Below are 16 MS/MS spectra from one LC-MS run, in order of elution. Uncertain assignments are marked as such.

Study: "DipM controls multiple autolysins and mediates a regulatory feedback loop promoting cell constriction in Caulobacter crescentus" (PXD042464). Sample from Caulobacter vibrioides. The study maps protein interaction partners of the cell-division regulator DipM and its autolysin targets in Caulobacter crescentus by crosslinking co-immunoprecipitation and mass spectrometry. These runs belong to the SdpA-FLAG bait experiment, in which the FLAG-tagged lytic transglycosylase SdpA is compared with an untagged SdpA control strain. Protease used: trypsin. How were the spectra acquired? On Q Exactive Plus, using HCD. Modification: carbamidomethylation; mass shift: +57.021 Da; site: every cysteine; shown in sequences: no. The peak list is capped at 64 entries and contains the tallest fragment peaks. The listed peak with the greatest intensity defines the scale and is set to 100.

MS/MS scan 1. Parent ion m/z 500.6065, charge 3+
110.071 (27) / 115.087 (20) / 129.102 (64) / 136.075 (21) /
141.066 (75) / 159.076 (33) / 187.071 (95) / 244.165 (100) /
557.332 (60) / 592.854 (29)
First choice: ADEAATAEKVAAKPK (strong, 90%)
Explained peaks: y2 (244.165), y11^2 (557.332), y12^2 (592.854), b2 (187.071), y1-H2O (129.102), a2 (159.076)

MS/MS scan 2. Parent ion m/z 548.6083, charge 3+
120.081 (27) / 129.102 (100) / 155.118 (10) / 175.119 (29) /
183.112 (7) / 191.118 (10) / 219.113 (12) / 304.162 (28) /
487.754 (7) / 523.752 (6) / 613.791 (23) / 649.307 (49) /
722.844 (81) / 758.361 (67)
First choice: KAFASFSQTSREER (strong, 90%)
Explained peaks: y1 (175.119), y2 (304.162), y10^2 (613.791), y11^2 (649.307), y12^2 (722.844), y13^2 (758.361), b2-NH3 (183.112), int AF-CO (191.118), int AF (219.113), immonium F (120.081)

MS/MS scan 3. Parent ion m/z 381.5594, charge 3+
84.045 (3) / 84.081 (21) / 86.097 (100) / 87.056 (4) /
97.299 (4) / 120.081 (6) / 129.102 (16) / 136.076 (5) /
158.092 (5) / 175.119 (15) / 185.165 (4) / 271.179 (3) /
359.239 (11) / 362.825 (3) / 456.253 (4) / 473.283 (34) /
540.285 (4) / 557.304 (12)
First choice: KTQGAAINALR (strong, 90%)
Explained peaks: y1 (175.119), y3 (359.239), y4 (473.283), b6 (557.304), y1-NH3 (158.092), y2-NH3 (271.179), y4-NH3 (456.253), b6-NH3 (540.285), immonium Q-NH3 (84.045), immonium K-NH3 (84.081), immonium L/I (86.097), immonium N (87.056)

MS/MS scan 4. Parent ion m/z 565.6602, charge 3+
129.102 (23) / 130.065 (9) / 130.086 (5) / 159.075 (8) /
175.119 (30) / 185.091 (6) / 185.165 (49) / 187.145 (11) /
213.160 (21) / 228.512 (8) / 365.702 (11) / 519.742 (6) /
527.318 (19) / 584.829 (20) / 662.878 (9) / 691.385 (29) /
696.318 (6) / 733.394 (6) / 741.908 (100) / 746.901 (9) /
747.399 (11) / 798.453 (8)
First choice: VLTGGVDANALQRPKR (strong, 90%)
Explained peaks: y1 (175.119), y10^2 (584.829), y12^2 (662.878), y13^2 (691.385), y14^2 (741.908), y15^2 (798.453), b2 (213.160), b6 (527.318), y14-NH3^2 (733.394), a2 (185.165), int TG (159.075)

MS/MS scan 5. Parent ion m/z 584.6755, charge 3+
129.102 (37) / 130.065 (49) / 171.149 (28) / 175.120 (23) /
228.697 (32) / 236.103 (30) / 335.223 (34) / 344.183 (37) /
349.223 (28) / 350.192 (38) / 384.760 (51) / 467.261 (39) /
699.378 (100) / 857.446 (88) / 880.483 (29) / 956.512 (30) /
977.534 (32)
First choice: RVDKVVVVSAPAEVQR (strong, 90%)
Explained peaks: y1 (175.120), y6 (699.378), y6^2 (350.192), y8 (857.446), y9 (956.512), b6^2 (349.223)

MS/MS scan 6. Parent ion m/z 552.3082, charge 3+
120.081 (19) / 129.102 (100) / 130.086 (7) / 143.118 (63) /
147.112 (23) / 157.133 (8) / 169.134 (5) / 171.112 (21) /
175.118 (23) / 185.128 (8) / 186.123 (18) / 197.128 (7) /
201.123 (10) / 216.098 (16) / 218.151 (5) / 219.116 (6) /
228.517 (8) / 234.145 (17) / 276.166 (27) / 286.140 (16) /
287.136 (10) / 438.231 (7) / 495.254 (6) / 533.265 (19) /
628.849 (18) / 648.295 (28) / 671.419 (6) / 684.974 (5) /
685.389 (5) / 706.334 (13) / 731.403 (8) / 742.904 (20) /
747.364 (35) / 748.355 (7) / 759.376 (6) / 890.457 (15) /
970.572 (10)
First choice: AVDIGTQPVRDVGLSK (strong, 90%)
Explained peaks: y1 (147.112), y2 (234.145), y9 (970.572), y12^2 (628.849), y13^2 (685.389), y14^2 (742.904), b2 (171.112), b3 (286.140), y1-H2O (129.102), y1-NH3 (130.086), b5-H2O (438.231), a2 (143.118), int GTQ (287.136)

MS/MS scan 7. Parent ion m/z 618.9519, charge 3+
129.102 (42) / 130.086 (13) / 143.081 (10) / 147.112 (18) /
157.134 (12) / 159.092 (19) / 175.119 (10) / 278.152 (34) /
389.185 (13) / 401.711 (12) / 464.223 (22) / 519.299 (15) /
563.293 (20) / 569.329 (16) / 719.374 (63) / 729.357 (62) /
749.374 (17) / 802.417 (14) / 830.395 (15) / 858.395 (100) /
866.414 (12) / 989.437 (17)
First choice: ATDRVADEMM(ox)AELQMK (strong, 90%)
Explained peaks: y1 (147.112), y2 (278.152), y4 (519.299), y6 (719.374), y7 (866.414), b7 (729.357), b8 (858.395), b9 (989.437), y1-H2O (129.102), y1-NH3 (130.086), y3-NH3 (389.185), y7-CH4SO (802.417), a8 (830.395)

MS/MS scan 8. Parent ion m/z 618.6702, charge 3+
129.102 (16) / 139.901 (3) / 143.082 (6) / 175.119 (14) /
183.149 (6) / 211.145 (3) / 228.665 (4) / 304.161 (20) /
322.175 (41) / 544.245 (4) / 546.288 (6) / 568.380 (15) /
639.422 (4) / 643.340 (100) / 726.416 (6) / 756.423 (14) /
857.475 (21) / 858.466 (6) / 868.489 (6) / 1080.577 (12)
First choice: AALKAIANDETLPLEER (very strong, 99%)
Explained peaks: y1 (175.119), y2 (304.161), y4 (546.288), y5 (643.340), y5^2 (322.175), y6 (756.423), y7 (857.475), b2 (143.082), b6 (568.380), b7 (639.422), b9 (868.489), b11-H2O (1080.577), int LP-CO (183.149), int LP (211.145)

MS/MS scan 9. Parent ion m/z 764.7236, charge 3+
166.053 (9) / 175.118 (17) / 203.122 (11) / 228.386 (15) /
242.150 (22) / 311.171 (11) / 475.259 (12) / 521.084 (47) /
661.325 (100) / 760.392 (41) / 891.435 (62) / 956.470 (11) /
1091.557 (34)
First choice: LQETTTATQQVTVMVGETAQR (strong, 90%)
Explained peaks: y1 (175.118), y4 (475.259), y6 (661.325), y7 (760.392), y8 (891.435), y10 (1091.557), b2 (242.150), b9-H2O (956.470)

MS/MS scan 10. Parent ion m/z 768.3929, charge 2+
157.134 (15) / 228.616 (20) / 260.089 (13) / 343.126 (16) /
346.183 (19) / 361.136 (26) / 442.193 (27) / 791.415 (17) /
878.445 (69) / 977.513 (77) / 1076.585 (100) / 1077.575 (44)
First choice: SGDTVVVSFAQVGGGR (strong, 90%)
Explained peaks: y4 (346.183), y8 (791.415), y9 (878.445), y10 (977.513), y11 (1076.585), b3 (260.089), b4 (361.136), b4-H2O (343.126), b5-H2O (442.193)

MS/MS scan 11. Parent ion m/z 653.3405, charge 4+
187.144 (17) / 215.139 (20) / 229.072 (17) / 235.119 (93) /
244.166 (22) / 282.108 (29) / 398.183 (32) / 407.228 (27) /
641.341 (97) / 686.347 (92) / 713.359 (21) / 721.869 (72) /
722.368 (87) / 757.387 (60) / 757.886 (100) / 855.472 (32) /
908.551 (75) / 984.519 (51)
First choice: FDKATIASHATLDAAIETLPHYPK (strong, 90%)
Explained peaks: y2 (244.166), y3 (407.228), y5 (641.341), y7 (855.472), y8 (984.519), b13^2 (686.347), b14^2 (721.869), b15^2 (757.387), b14-NH3^2 (713.359), int TI-CO (187.144), int TI (215.139), int PH (235.119), int PHY (398.183), b14^2 13C (722.368), b15^2 13C (757.886)

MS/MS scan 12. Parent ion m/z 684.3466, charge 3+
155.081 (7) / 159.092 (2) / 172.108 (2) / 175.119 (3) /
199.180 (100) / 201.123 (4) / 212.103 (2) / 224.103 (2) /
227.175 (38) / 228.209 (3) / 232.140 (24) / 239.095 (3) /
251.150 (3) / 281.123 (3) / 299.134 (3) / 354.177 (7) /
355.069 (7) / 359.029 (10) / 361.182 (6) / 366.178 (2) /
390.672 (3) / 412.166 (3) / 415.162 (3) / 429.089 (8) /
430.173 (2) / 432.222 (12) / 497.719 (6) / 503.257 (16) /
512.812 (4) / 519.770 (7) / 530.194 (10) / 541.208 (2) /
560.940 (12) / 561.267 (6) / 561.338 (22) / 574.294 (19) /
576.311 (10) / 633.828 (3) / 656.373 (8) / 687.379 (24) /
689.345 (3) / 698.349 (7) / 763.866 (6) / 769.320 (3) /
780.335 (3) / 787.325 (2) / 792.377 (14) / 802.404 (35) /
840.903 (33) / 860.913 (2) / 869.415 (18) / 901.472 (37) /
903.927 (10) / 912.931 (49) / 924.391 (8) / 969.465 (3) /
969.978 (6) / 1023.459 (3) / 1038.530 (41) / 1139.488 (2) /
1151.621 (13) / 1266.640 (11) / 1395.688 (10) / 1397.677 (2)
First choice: ILSGPGMEDLHVDLAAAEGR (very strong, 99%)
Explained peaks: y1 (175.119), y2 (232.140), y3 (361.182), y4 (432.222), y5 (503.257), y6 (574.294), y7 (687.379), y8 (802.404), y9 (901.472), y10 (1038.530), y10^2 (519.770), y11 (1151.621), y11^2 (576.311), y12 (1266.640), y12^2 (633.828), y13 (1395.688), y13^2 (698.349), y14^2 (763.866), y15^2 (792.377), y16^2 (840.903), y17^2 (869.415), y18^2 (912.931), y19^2 (969.465), b2 (227.175), y13-H2O^2 (689.345), y18-H2O^2 (903.927), a2 (199.180), int GP (155.081), int LS (201.123), int GPG (212.103), int LH (251.150), int SGPG (299.134), int DLH (366.178), int PGME (415.162), int PGMED (530.194)

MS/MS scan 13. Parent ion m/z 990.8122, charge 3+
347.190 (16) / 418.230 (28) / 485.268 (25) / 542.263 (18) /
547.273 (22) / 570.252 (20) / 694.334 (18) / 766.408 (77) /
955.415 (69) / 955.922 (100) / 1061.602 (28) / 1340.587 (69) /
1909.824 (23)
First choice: (pyro)-QAVKDAGIPVVPGSDGGVSTEEEAFEAAEK (weak, 60%)
Explained peaks: y3 (347.190), y4 (418.230), y5 (547.273), y6 (694.334), y12 (1340.587), y19 (1909.824), y19^2 (955.415), b8 (766.408), b11 (1061.602), y19^2 13C (955.922)

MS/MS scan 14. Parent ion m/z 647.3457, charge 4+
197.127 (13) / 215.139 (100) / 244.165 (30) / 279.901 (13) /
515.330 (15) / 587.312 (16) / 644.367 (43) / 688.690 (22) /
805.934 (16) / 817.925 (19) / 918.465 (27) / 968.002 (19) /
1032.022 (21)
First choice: EIPAIGAVSDGDKIWTYRDALAPK (weak, 60%)
Explained peaks: y2 (244.165), y16^2 (918.465), y17^2 (968.002), y19^2 (1032.022), a2 (215.139)

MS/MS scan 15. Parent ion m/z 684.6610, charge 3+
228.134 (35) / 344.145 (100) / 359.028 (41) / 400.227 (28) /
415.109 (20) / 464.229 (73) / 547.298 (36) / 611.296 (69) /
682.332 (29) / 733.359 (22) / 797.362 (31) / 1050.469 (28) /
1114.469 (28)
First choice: GVIDDIVQVSNDDAFAM(ox)AR (weak, 60%)
Explained peaks: y4 (464.229), y5 (611.296), y6 (682.332), y7 (797.362), y5-CH4SO (547.298), y7-CH4SO (733.359), int IDD (344.145)

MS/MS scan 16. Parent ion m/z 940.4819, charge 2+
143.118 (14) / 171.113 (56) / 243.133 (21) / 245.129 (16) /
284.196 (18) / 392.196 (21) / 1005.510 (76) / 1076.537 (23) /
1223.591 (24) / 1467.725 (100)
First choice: AVLEPFFAPTLENEFR (strong, 90%)
Explained peaks: y9 (1076.537), y12 (1467.725), b2 (171.113), b3 (284.196), a2 (143.118), int LE (243.133), int PF (245.129), int PFF (392.196)